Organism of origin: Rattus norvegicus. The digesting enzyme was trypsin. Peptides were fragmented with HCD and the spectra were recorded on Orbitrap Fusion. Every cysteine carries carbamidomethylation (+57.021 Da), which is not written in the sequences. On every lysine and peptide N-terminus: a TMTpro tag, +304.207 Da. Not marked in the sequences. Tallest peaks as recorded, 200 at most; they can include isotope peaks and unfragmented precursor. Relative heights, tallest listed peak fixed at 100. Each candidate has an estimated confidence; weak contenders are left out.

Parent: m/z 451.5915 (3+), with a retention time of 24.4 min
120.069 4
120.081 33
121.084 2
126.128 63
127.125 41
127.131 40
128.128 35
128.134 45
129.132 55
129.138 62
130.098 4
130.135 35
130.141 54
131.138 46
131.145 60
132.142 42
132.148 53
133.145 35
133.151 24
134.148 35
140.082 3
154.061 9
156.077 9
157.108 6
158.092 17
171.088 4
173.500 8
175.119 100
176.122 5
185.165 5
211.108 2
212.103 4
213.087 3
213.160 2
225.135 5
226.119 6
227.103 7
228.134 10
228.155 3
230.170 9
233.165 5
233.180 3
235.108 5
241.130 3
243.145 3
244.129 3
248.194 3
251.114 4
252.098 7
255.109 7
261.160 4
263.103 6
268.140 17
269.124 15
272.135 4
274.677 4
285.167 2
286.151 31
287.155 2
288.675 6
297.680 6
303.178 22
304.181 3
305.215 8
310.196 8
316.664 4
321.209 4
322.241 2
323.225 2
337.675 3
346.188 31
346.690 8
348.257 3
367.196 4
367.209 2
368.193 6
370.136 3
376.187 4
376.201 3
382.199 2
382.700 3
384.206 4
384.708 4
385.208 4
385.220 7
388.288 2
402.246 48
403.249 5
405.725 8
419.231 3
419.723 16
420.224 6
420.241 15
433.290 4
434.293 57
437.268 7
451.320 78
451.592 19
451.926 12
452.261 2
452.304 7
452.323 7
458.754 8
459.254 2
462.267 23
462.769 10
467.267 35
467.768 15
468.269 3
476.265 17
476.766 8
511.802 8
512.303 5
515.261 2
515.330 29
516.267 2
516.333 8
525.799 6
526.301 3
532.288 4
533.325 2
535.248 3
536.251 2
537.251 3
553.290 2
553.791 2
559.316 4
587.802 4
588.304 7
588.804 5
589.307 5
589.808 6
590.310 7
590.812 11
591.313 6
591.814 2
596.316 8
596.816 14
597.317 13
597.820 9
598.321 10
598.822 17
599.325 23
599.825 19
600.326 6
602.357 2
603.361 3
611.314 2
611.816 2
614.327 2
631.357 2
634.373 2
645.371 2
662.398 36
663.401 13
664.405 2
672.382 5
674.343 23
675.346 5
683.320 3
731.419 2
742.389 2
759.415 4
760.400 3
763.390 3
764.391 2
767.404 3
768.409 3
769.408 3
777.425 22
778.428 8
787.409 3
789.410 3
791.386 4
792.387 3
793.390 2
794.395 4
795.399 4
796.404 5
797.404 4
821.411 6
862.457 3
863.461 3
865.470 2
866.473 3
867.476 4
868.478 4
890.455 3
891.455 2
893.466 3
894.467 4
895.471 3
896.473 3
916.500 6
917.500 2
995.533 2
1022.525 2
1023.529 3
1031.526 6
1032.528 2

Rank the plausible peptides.
DRDFLVQR
Certainty: 0.99
Not ruled out: none found

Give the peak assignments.
ion	m/z
Imm-F	120.081
Imm-F isotope	121.084
reporter	126.128
reporter	127.125
reporter	127.131
reporter	128.128
reporter	128.134
reporter	129.132
reporter	129.138
reporter	130.135
reporter	130.141
reporter	131.138
reporter	131.145
reporter	132.142
reporter	132.148
reporter	133.145
reporter	133.151
reporter	134.148
y1-H2O+	157.108
y1-NH3+	158.092
y1+	175.119
y1+ isotope	176.122
internal-LV-CO	185.165
internal-LV	213.160
internal-VQ	228.134
internal-FL-CO	233.165
internal-DF-CO	235.108
internal-FL	261.160
internal-DF	263.103
internal-RD	272.135
y2-H2O+	285.167
y2-NH3+	286.151
y2-NH3+ isotope	287.155
b2++	288.675
y2+	303.178
y2+ isotope	304.181
cleaved tag	305.215
b3-NH3++	337.675
b3++	346.188
b3++ isotope	346.690
internal-DFL	376.187
y3-NH3+	385.220
y3+	402.246
y3+ isotope	403.249
b4++	419.723
b4++ isotope	420.224
b1+	420.241
parent+++	451.592
parent+++ isotope	451.926
parent+++ 2nd isotope	452.261
y7-NH3++	458.754
y7-NH3++ isotope	459.254
y7++	467.267
y7++ isotope	467.768
y7++ 2nd isotope	468.269
b5++	476.265
b5++ isotope	476.766
y4+	515.330
y4+ isotope	516.333
b6++	525.799
b6++ isotope	526.301
internal-RDFL	532.288
b2-NH3+	559.316
y5-NH3+	645.371
y5+	662.398
y5+ isotope	663.401
y5+ 2nd isotope	664.405
b3-NH3+	674.343
b3-NH3+ isotope	675.346
y6-H2O+	759.415
y6-NH3+	760.400
y6+	777.425
y6+ isotope	778.428
b4-NH3+	821.411
y7-NH3+	916.500
y7-NH3+ isotope	917.500